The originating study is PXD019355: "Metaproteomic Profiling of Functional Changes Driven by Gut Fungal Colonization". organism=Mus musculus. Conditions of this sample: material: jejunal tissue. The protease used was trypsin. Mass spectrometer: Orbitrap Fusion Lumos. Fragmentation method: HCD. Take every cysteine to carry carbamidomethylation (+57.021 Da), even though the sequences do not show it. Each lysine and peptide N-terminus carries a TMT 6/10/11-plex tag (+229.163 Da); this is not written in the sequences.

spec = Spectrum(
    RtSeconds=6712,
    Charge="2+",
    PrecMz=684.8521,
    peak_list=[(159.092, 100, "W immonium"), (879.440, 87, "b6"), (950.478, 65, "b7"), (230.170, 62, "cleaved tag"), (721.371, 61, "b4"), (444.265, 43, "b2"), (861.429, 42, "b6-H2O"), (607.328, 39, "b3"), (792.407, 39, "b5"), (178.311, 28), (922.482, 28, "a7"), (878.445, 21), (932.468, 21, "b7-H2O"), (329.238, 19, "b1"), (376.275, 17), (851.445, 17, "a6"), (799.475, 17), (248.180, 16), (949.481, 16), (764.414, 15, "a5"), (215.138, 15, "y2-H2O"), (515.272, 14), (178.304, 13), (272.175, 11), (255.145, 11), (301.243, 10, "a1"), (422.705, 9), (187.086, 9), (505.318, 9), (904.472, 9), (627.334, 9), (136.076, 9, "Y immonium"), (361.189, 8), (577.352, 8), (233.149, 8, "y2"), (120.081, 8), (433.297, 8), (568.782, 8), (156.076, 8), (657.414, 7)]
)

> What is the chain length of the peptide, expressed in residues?
Peptide length = 10 residues.

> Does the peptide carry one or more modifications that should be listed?
None.

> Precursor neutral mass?
1367.690 Da, found by subtracting 1.00728 from the m/z and multiplying the difference by 2.

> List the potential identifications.
VDYNASAWLT - 0.99